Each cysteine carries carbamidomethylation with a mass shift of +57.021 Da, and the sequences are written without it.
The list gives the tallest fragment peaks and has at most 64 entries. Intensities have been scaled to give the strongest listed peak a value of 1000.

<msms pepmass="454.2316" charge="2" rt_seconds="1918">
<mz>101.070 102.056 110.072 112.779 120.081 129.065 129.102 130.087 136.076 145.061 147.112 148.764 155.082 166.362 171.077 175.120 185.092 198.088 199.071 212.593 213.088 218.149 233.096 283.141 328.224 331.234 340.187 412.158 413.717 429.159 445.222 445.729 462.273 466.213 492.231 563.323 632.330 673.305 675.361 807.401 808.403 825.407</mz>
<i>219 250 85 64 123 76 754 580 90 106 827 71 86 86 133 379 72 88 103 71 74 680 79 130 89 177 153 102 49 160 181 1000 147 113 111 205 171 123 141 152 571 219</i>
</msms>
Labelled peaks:
147.112,y1
129.102,y1-18
218.149,y2
130.087,y1-17
102.056,imm(E)
101.070,a1
563.323,y5
445.222,parent-18^2
331.234,y3
429.159,b4-17
462.273,y4
199.071,b2-17
198.088,b2-18
Ranking:
* QSETMLAK: 0.99
Chemical formula: C37H66N10O14S
Theoretical neutral mass: 906.4481 Da
Mass error: +0.6 ppm
Bonds covered: 5 of 7
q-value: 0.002
Source protein: Dynein heavy chain at 62B (Dhc62B, Q7KVA7)
Protein's organism: Drosophila melanogaster
Stretches of unproven order: Q1-E3

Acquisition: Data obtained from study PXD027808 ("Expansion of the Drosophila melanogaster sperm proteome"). The sample was sourced from Drosophila melanogaster. Conditions of this sample: strain: w1118; material: sperm from seminal vesicles; time: 7 days old; medium: cornmeal medium. Proteins were cut into peptides with trypsin. The experiment used Q Exactive as its mass spectrometer.